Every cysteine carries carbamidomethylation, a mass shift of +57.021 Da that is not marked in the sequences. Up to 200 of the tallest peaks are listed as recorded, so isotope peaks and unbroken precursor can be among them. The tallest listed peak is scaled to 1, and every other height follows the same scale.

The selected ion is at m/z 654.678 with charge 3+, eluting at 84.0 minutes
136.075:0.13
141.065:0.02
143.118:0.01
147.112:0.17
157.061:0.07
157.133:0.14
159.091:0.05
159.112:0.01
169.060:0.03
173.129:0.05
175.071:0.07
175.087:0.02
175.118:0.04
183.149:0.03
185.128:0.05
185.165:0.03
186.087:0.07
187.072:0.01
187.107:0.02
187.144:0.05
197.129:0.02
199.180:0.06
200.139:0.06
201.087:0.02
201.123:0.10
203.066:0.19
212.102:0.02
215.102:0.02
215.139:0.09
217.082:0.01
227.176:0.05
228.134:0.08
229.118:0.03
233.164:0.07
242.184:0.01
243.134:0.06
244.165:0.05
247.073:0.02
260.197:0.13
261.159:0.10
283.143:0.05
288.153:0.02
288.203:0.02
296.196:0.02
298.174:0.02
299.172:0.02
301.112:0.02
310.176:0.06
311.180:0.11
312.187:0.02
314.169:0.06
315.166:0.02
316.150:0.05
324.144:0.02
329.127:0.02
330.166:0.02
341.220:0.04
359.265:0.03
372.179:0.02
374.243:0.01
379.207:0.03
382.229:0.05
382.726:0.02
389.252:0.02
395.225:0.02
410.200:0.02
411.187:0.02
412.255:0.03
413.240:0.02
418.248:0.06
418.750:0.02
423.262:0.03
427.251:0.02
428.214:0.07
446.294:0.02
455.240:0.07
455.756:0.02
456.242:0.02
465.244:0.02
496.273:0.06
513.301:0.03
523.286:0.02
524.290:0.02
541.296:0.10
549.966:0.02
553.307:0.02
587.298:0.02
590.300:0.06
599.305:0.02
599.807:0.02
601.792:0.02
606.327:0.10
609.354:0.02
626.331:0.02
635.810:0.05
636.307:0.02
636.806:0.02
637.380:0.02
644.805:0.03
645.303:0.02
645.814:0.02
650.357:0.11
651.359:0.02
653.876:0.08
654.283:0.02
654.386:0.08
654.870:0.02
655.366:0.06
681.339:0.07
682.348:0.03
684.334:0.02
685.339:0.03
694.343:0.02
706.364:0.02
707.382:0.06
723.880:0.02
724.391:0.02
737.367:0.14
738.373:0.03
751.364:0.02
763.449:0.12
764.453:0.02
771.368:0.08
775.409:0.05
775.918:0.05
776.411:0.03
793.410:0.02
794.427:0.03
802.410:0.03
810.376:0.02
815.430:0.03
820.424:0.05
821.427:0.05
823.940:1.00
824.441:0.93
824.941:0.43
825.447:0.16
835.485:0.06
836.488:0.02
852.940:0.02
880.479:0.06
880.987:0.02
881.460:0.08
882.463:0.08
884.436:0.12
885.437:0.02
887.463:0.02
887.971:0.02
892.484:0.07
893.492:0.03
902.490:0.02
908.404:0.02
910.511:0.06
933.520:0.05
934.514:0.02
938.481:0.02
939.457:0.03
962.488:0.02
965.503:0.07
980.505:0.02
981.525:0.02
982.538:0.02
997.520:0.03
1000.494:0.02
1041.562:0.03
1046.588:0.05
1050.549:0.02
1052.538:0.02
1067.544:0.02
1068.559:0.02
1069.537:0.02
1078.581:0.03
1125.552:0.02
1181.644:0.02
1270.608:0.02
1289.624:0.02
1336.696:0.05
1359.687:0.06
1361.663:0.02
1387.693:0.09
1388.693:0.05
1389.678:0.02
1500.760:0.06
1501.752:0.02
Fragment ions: 147.112 y1; 175.071 a2; 203.066 b2; 215.139 y4-NH3++; 242.184 y2-H2O; 260.197 y2; 288.153 a3; 311.180 PGR internal; 316.150 b3; 359.265 y3; 446.294 y4; 606.327 y5; 650.357 PGRPLE internal; 651.359 PGRPLE internal isotope; 737.367 y6; 738.373 y6 isotope; 775.409 y13++; 775.918 y13++ isotope; 815.430 y14-NH3++; 823.940 y14++; 824.441 y14++ isotope; 824.941 y14++ 2nd isotope; 825.447 y14++ 3rd isotope; 880.479 y15++; 880.987 y15++ isotope; 884.436 y7; 885.437 y7 isotope; 965.503 b9; 997.520 y8; 1078.581 b10; 1336.696 y11
Putative IDs:
1. SDIPGRPLELFMCSVLK [0.99]
Molecular formula: C87H144N22O25S2 | Calculated mass: 1961.0114 Da | Backbone bonds with an ion: 12 of 16 | Organism: Nasonia vitripennis | Neutral mass: 1961.012 Da | Stretches of unproven order: S1-D2, G5-R6, P7-E9
Probably mixed in: GQDVIHQLSVSLEELYK/3 at m/z 653.35, with 186.087 b2; 301.112 b3; 310.176 y2; 423.262 y3; 794.427 y6; 881.460 y7

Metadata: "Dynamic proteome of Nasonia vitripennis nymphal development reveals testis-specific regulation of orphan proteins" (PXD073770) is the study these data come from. The material is from Nasonia vitripennis. Digestion of the proteins employed trypsin. The experiment used Q Exactive HF as its mass spectrometer.